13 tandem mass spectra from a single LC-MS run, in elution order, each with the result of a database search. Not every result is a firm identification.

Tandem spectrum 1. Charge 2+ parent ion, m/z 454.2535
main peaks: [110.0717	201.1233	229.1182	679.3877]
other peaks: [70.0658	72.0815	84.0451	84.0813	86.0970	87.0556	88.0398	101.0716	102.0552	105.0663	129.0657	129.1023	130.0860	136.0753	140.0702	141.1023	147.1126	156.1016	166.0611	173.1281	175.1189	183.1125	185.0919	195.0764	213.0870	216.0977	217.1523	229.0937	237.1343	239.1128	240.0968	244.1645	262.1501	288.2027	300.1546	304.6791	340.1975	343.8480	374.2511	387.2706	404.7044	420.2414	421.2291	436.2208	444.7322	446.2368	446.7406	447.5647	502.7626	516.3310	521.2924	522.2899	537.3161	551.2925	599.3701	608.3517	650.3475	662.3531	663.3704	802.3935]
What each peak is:
Imm-K-NH3: 84.0813
Imm-L/I: 86.0970
a1: 88.0398
y1-H2O: 129.1023
y1-NH3: 130.0860
Imm-Y: 136.0753
y1: 147.1126
a2: 201.1233
b2: 229.1182
b3: 300.1546
y5^2+: 304.6791
y6^2+: 340.1975
y3: 374.2511
y4: 537.3161
y5: 608.3517
y6: 679.3877
Top hit: DIAAYRAK
Match confidence: 0.99
Monoisotopic mass: 906.4923 Da; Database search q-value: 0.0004; Neutral mass: 906.492 Da

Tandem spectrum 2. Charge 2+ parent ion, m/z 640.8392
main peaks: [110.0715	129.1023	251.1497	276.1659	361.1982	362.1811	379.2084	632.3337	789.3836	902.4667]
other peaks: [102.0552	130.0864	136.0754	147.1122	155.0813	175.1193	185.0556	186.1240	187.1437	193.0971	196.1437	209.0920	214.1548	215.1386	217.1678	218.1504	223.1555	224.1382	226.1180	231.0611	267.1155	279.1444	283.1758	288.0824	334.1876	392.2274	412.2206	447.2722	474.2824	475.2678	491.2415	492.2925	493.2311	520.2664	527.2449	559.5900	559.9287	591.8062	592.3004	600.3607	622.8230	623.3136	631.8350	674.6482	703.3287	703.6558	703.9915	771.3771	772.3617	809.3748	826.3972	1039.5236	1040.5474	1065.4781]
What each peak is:
Imm-H: 110.0715
y1: 175.1193
a2: 214.1548
int. IH-CO: 223.1555
b2-H2O: 224.1382
int. IH: 251.1497
b3-H2O: 361.1982
b3-NH3: 362.1811
b3: 379.2084
b4-H2O: 474.2824
b4-NH3: 475.2678
b4: 492.2925
y5: 493.2311
y10^2+: 520.2664
parent-H2O^2+: 631.8350
parent-H2O^2+ iso1: 632.3337
y8-H2O: 771.3771
y8-NH3: 772.3617
y8: 789.3836
y9: 902.4667
y10: 1039.5236
Top hit: QIHLPAQSGSSR
Match confidence: 0.90
Monoisotopic mass: 1279.6633 Da; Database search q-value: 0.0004; Neutral mass: 1279.664 Da

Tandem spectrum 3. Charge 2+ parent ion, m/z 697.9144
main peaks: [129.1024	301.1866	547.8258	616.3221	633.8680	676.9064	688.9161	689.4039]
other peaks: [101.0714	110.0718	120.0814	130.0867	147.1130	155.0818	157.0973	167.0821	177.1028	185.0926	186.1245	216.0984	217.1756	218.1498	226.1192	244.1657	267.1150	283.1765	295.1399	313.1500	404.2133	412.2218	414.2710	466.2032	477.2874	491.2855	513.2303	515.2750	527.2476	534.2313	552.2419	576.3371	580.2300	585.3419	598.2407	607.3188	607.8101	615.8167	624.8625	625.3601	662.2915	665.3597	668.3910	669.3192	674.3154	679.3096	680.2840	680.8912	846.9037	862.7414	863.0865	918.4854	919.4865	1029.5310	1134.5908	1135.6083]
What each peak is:
Imm-Q: 101.0714
y1-H2O: 129.1024
y1-NH3: 130.0867
y1: 147.1130
y2: 244.1657
y3-H2O: 283.1765
y3: 301.1866
y4: 414.2710
b8^2+: 491.2855
b9^2+: 547.8258
b10^2+: 576.3371
b11^2+: 624.8625
b11^2+ iso1: 625.3601
parent-H2O^2+: 688.9161
parent-NH3^2+: 689.4039
Top hit: RARELNQLLGPK
Match confidence: 0.90
Monoisotopic mass: 1393.8154 Da; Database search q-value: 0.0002; Neutral mass: 1393.814 Da

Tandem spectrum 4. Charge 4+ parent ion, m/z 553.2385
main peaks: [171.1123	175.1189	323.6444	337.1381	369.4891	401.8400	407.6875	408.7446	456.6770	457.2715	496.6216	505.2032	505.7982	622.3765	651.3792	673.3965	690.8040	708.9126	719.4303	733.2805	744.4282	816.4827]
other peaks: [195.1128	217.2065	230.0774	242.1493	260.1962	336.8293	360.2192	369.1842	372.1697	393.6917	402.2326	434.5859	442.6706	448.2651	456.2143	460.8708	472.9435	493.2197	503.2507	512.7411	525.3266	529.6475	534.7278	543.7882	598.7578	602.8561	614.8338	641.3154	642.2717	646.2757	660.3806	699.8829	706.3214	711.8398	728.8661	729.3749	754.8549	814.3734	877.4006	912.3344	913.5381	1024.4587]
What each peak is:
y1: 175.1189
y13^3+: 460.8708
y14^3+: 493.2197
y9^2+: 512.7411
y11^2+: 598.7578
y12^2+: 642.2717
y13^2+: 690.8040
b6: 733.2805
y8: 877.4006
y9: 1024.4587
Top hit: KNDMDEPPSGDFGGDEEKSR
Match confidence: 0.90
Monoisotopic mass: 2208.9230 Da; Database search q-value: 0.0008; Neutral mass: 2208.925 Da

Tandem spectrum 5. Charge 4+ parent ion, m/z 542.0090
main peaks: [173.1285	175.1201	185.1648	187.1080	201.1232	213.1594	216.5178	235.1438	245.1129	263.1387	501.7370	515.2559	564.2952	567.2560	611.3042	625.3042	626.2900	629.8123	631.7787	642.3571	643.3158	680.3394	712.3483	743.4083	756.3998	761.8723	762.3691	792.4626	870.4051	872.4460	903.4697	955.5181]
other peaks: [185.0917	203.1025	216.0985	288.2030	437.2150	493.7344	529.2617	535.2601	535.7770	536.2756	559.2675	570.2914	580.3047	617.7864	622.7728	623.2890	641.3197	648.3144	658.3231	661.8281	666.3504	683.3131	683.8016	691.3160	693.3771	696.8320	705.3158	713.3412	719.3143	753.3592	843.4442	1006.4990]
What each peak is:
y2: 245.1129
b7^2+: 437.2150
b8^2+: 501.7370
y5: 515.2559
b9^2+: 567.2560
b10-H2O^2+: 622.7728
y6-H2O: 625.3042
y6-NH3: 626.2900
b10^2+: 631.7787
y6: 643.3158
b11^2+: 705.3158
y7: 756.3998
y8: 903.4697
Top hit: RKPM(+15.99)SQEEMEFIQRGGPE
Match confidence: 0.85
Runners-up: anything else, probability 0.15
Monoisotopic mass: 2164.0041 Da; Neutral mass: 2164.007 Da

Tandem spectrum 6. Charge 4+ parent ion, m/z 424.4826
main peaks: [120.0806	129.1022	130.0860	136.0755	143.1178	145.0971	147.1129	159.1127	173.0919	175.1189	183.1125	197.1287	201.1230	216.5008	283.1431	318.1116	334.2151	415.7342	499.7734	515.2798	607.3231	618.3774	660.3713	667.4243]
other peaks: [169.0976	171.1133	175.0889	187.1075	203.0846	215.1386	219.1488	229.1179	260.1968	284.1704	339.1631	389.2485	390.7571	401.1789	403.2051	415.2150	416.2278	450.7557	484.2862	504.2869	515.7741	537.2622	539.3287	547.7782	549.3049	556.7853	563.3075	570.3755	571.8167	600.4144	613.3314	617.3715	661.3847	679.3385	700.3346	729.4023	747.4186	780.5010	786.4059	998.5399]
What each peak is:
y1-H2O: 129.1022
y1-NH3: 130.0860
y1: 147.1129
y2: 284.1704
b3-H2O: 339.1631
y4: 484.2862
b9-H2O^2+: 547.7782
b9^2+: 556.7853
y10^2+: 613.3314
Top hit: QVELIERDEVSLHK
Match confidence: 0.90
Monoisotopic mass: 1693.8999 Da; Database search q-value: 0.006; Neutral mass: 1693.901 Da

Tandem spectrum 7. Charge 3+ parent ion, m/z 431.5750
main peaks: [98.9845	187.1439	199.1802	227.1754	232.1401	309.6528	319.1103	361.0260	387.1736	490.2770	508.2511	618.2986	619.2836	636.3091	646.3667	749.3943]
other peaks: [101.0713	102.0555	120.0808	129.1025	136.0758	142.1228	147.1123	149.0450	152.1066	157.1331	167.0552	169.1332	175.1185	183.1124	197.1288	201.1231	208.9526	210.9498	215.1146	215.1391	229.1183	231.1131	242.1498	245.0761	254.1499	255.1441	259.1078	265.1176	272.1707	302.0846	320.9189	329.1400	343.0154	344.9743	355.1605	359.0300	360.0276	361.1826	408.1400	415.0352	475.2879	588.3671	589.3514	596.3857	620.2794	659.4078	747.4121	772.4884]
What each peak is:
Imm-E: 102.0555
y1-H2O: 129.1025
Imm-Y: 136.0758
y1: 147.1123
a2: 201.1231
b2: 229.1183
y4: 475.2879
y5: 588.3671
y6: 659.4078
y7: 772.4884
Top hit: LDEYIAIAKEK
Match confidence: 0.90
Monoisotopic mass: 1291.7024 Da; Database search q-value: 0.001; Neutral mass: 1291.703 Da
Further peaks fit a co-eluting peptide: LLQFEGR [z=2] - y1 175.1185, b2 227.1754, y2 232.1401, y3 361.1826, y4 508.2511, y5 636.3091, y6 749.3943

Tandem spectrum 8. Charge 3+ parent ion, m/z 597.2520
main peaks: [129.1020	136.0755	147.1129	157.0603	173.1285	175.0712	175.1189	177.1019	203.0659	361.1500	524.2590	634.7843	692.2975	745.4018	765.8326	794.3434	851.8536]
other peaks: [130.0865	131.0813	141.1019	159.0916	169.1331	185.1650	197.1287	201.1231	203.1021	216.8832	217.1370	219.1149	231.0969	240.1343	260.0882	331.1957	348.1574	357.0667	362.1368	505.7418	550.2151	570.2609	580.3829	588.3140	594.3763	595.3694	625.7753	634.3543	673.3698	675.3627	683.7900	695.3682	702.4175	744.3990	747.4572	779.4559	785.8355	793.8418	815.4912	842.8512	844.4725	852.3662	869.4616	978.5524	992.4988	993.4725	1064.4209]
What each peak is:
Imm-Y: 136.0755
Imm-W: 159.0916
a2: 175.0712
y1: 175.1189
b2: 203.0659
b3: 260.0882
y7^2+: 505.7418
y3: 524.2590
y8^2+: 570.2609
y9-H2O^2+: 625.7753
y9^2+: 634.7843
y10-NH3^2+: 683.7900
y10^2+: 692.2975
y11^2+: 765.8326
y12-NH3^2+: 785.8355
y12^2+: 794.3434
y13-H2O^2+: 842.8512
y13^2+: 851.8536
Top hit: SDGFDEESQRDYWR
Match confidence: 0.99
Monoisotopic mass: 1788.7340 Da; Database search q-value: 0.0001; Neutral mass: 1788.734 Da

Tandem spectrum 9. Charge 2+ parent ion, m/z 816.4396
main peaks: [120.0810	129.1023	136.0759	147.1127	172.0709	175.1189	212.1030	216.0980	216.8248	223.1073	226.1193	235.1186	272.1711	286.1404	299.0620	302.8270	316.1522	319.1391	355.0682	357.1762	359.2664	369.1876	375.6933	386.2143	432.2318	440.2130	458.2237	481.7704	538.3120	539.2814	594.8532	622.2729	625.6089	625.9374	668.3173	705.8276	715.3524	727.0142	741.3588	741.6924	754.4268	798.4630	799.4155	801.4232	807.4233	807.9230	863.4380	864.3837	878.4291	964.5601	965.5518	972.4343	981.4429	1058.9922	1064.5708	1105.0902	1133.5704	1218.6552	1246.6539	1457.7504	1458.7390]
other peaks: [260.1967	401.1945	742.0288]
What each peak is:
Imm-F: 120.0810
Imm-Y: 136.0759
y1: 175.1189
a2: 223.1073
y3-NH3: 369.1876
y3: 386.2143
b6: 668.3173
y7: 754.4268
parent-H2O^2+: 807.4233
parent-NH3^2+: 807.9230
y9: 964.5601
b11: 1133.5704
a12: 1218.6552
b12: 1246.6539
b14: 1457.7504
Top hit: SYGGFRPLPSALPNR
Match confidence: 0.90
Monoisotopic mass: 1630.8580 Da; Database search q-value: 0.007; Neutral mass: 1630.865 Da

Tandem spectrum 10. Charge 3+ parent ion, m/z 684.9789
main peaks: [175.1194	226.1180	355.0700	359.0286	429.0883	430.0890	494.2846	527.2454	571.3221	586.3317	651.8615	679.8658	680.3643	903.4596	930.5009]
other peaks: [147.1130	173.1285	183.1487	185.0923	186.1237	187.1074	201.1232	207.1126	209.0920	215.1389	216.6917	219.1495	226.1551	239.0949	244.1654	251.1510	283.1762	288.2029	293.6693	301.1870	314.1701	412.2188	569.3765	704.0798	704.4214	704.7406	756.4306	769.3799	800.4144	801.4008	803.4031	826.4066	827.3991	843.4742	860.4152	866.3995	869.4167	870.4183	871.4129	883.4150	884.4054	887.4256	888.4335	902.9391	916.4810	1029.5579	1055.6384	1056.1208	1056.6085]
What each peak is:
y1: 175.1194
y6^2+: 293.6693
int. PAAAT: 412.2188
y6: 586.3317
y8: 756.4306
y9: 843.4742
y10: 930.5009
Top hit: (+42.01)-MEEM(+15.99)SGDSVVSSAVPAAATR
Match confidence: 0.45
Runners-up: (+42.01)-M(+15.99)EEMSGDSVVSSAVPAAATR, probability 0.45
The site of the modification is ambiguous.
Neutral mass: 2051.915 Da

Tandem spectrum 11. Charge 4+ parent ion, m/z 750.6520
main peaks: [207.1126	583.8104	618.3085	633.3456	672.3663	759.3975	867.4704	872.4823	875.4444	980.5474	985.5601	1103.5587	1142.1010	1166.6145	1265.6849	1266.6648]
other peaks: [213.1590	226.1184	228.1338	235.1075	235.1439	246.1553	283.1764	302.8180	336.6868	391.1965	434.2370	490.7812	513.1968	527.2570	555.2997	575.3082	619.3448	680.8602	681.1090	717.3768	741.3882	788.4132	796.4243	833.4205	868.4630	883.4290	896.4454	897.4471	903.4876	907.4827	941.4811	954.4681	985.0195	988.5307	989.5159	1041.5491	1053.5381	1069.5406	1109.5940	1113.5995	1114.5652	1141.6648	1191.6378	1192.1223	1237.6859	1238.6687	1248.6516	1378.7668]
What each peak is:
a2: 235.1439
b3: 391.1965
y15^2+: 903.4876
y16^2+: 985.0195
y17^2+: 1041.5491
y19^2+: 1113.5995
y20^2+: 1142.1010
y21^2+: 1191.6378
y22^2+: 1248.6516
Top hit: YVQLNVGGSLYYTTVRALTRHDTMLK
Match confidence: 0.90
Monoisotopic mass: 2998.5699 Da; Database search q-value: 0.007; Neutral mass: 2998.579 Da
Further peaks fit a co-eluting peptide: LVSRPQDALEGVILSPSLEAR [z=3] - b2 213.1590, y2 246.1553, y6 672.3663, y7 759.3975, b8 867.4704, y8 872.4823, b9 980.5474, b10 1109.5940, y11 1141.6648, b11 1166.6145, b12 1265.6849, b13 1378.7668

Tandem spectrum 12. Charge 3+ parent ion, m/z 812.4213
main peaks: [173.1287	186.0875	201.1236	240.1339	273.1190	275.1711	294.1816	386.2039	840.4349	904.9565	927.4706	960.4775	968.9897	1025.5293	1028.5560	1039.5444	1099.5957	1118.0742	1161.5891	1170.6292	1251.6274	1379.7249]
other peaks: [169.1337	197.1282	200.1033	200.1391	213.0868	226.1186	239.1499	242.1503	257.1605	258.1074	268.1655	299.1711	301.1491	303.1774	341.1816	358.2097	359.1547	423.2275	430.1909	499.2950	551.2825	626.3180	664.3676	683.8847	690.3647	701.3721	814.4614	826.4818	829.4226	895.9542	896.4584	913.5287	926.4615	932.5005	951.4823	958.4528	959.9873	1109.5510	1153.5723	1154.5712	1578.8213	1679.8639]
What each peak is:
a2: 173.1287
int. GQ: 186.0875
int. AQ: 200.1033
b2: 201.1236
int. PD: 213.0868
b3-H2O: 240.1339
int. QI: 242.1503
int. QK: 257.1605
int. QE: 258.1074
int. SGQ: 273.1190
y2: 294.1816
int. GQI: 299.1711
int. TAQ: 301.1491
int. KPD: 341.1816
a4: 358.2097
int. QET: 359.1547
b4: 386.2039
y3: 423.2275
int. QETA: 430.1909
y4: 551.2825
y10^2+: 626.3180
y5: 664.3676
y11^2+: 690.3647
y14^2+: 840.4349
y15-H2O^2+: 895.9542
y15-H2O^2+ iso1: 896.4584
y15^2+: 904.9565
y7: 926.4615
y7 iso1: 927.4706
y16-H2O^2+: 959.9873
y16-NH3^2+: 960.4775
y16^2+: 968.9897
y17^2+: 1025.5293
y8: 1039.5444
y19-NH3^2+: 1109.5510
y19^2+: 1118.0742
y9: 1154.5712
y20^2+: 1161.5891
y10: 1251.6274
y11: 1379.7249
y13: 1578.8213
y14: 1679.8639
Top hit: LSGQIQETAQKPDLDFLQEFK
Match confidence: 0.99
Monoisotopic mass: 2434.2380 Da; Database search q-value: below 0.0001; Neutral mass: 2434.242 Da

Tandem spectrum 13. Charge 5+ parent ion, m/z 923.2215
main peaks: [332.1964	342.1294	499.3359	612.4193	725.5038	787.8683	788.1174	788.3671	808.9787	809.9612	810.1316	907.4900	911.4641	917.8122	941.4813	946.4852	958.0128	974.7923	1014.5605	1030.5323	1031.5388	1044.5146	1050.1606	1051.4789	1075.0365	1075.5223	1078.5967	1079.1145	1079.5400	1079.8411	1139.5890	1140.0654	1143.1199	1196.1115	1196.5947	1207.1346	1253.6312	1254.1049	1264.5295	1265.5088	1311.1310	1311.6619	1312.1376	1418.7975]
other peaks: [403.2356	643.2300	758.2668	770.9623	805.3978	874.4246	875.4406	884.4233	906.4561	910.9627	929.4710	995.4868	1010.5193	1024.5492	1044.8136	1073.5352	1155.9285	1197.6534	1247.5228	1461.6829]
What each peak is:
b3: 332.1964
int. PED: 342.1294
b4: 403.2356
y4: 499.3359
y5: 612.4193
y6: 725.5038
int. PEDWDD: 758.2668
b7: 805.3978
y22^3+: 874.4246
y14^2+: 875.4406
y15^2+: 910.9627
y15^2+ iso1: 911.4641
y16^2+: 946.4852
y24^3+: 974.7923
y17^2+: 1010.5193
y26^3+: 1050.1606
y18^2+: 1075.0365
y20^2+: 1196.1115
y21^2+: 1253.6312
b11: 1264.5295
y22^2+: 1311.1310
y24^2+: 1461.6829
Top hit: AFLATDWNDDDLSPEDWDDLEEQAAHYHDDDELILPVKR
Match confidence: 0.90
Monoisotopic mass: 4611.0626 Da; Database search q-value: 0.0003; Neutral mass: 4611.071 Da

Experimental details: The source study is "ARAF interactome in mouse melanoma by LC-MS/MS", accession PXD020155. In terms of species, the sample is from Mus musculus. enzyme=trypsin. Fragmentation was carried out by HCD, with Q Exactive HF-X as the instrument.